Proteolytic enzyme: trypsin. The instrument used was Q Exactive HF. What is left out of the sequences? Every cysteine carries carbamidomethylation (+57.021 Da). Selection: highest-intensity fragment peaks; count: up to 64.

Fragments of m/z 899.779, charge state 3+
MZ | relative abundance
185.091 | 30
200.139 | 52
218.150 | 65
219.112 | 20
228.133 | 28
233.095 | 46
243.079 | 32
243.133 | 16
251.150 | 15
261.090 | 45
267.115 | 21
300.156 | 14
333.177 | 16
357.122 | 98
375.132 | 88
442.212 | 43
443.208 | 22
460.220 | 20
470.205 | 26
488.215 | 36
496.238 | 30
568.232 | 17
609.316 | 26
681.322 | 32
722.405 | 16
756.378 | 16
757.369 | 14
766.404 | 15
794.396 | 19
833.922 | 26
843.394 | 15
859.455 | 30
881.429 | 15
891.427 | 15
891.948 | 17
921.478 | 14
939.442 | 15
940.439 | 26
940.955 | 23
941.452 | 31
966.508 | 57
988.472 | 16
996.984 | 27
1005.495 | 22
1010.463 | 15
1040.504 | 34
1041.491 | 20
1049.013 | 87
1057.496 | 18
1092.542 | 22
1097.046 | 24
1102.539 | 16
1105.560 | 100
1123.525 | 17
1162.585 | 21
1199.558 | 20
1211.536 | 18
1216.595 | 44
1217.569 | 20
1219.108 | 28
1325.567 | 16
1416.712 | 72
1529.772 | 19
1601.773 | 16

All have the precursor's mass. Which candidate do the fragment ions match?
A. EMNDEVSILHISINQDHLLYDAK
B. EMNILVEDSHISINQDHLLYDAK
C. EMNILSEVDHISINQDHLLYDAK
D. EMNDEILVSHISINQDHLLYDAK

EMNILSEVDHISINQDHLLYDAK (C). Matched b and y ions by option: 15 for A, 18 for B, 20 for C and 15 for D.

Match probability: 99%
Ion assignments: 218.150: y2, 333.177: y3, 496.238: y4, 609.316: y5, 722.405: y6, 859.455: y7, 1102.539: y9, 1216.595: y10, 1416.712: y12, 1529.772: y13, 833.922: y14++, 891.427: y15++, 1005.495: y17++, 1049.013: y18++, 1105.560: y19++, 1219.108: y21++, 261.090: b2, 375.132: b3, 488.215: b4, 988.472: b17++, 200.139: y2-H2O, 1199.558: y10-NH3, 996.984: y17-NH3++, 1040.504: y18-NH3++, 1097.046: y19-NH3++, 243.079: b2-H2O, 357.122: b3-H2O, 470.205: b4-H2O, 1092.542: b19-H2O++, 233.095: a2, 460.220: a4, 228.133: internal NI, 251.150: internal HI